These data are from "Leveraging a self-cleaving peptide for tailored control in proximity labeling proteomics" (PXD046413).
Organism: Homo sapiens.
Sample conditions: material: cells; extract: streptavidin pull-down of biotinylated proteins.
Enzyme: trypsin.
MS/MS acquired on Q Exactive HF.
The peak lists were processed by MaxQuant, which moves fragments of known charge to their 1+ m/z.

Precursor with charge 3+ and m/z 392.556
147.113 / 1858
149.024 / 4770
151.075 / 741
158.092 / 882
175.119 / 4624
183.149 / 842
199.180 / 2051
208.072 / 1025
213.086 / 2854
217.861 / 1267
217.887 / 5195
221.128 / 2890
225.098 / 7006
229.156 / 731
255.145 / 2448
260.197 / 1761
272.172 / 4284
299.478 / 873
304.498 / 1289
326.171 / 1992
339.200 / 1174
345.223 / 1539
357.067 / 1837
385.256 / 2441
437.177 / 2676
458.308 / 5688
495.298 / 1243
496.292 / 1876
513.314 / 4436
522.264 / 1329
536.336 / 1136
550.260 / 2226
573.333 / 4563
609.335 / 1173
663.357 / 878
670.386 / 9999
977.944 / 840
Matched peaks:
175.119	y1
272.172	y2
385.256	y3
513.314	y4
225.098	b2
437.177	b4
550.260	b5
158.092	y1-17
255.145	y2-17
496.292	y4-17
522.264	a5
326.171	internal-PDL
339.200	internal-QLP
Best candidate: SHPDLLQLPR - almost certain
Elemental formula: C52H86N16O15
Monoisotopic mass: 1174.6459 Da
Intensity explained: 40%
Bonds covered: 7 of 9
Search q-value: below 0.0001
Measured neutral mass: 1174.646 Da
Stretches of unproven order: S1-H2, P3-D4